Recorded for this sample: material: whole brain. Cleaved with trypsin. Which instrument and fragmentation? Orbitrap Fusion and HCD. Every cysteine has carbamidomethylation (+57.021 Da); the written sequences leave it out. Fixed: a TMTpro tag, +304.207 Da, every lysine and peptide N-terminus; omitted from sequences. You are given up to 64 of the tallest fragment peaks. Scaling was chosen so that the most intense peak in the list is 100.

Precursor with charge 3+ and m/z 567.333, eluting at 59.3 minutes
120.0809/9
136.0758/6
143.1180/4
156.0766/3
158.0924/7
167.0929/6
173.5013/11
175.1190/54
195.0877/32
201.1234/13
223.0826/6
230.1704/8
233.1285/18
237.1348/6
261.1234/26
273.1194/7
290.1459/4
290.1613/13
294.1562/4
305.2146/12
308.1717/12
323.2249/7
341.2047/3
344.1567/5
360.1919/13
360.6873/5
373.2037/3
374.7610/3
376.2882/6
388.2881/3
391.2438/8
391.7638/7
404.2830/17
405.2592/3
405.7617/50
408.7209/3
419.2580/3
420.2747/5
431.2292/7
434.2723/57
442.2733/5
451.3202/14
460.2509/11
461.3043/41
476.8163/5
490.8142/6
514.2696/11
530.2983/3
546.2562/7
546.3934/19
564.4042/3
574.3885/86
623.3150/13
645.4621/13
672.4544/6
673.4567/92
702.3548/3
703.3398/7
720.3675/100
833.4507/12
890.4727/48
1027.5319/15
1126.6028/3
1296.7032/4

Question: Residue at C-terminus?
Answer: R, arginine.

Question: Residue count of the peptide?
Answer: It has 13 residues.

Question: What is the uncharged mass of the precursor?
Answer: The neutral mass is 1698.977 Da, from (m/z − 1.00728) × 3.

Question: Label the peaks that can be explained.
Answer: immonium Y (136.0758), y1-NH3+ (158.0924), HG-CO internal (167.0929), y1+ (175.1190), HG internal (195.0877), PY-CO internal (233.1285), VH internal (237.1348), PY internal (261.1234), y2-NH3+ (273.1194), y2+ (290.1459), VHG internal (294.1562), intact tag (305.2146), HGL internal (308.1717), y3-NH3+ (344.1567), PYV internal (360.1919), y6++ (360.6873), a1+ (376.2882), b1+ (404.2830), b5++ (405.7617), y7-NH3++ (408.7209), GLPY internal (431.2292), b6++ (434.2723), y4+ (460.2509), b2+ (461.3043), b7++ (490.8142), y9++ (514.2696), PYVAD internal (546.2562), a3+ (546.3934), b3+ (574.3885), y5+ (623.3150), a4+ (645.4621), b4+ (673.4567), y6-H2O+ (702.3548), y6-NH3+ (703.3398), y6+ (720.3675), y7+ (833.4507), y8+ (890.4727), y9+ (1027.5319), y10+ (1126.6028), y12+ (1296.7032)

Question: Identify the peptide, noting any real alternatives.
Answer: VGLVHGLPYVADR
ID confidence: very strong
Other candidates: none